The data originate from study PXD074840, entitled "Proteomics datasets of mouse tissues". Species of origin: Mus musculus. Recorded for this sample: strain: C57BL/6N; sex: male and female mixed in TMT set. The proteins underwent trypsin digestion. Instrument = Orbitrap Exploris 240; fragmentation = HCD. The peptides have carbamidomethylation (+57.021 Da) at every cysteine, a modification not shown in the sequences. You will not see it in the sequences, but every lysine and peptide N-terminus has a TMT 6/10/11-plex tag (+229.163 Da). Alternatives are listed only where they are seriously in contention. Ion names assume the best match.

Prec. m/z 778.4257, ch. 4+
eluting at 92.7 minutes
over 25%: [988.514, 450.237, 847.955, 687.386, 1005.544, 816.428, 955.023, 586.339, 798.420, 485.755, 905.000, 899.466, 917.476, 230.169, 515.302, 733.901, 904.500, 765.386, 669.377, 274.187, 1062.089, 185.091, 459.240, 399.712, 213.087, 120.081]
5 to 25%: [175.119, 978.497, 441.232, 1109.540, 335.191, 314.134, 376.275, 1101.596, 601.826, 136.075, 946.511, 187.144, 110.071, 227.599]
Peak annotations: 988.514 (b8+), 847.955 (y12++), 687.386 (b5+), 1005.544 (y15++), 816.428 (b6+), 955.023 (y14++), 586.339 (b4+), 798.420 (y11++), 905.000 (y13++ isotope), 899.466 (b7-H2O+), 917.476 (b7+), 230.169 (cleaved tag), 515.302 (b3+), 733.901 (y10++), 904.500 (y13++), 765.386 (y6+), 669.377 (b5-H2O+), 274.187 (y2+), 1062.089 (y16++), 120.081 (imm. F), 175.119 (y1+), 978.497 (y8+), 1109.540 (y9+), 1101.596 (b9+), 946.511 (y14-NH3++)
Candidates, best first:
#1 VGEATETALTTLVEKMNVFNTEVR, near certain, 99%
Modifications: only the fixed ones
Formula: C130[13C]8H230N32[15N]2O44S
Calculated monoisotopic mass: 3109.6735 Da
Precursor mass error: +0.1 ppm
Species: Mus musculus
Observed mass: 3109.674 Da
Residues whose order the peaks leave open: V1-E3, N17-V18, F19-E22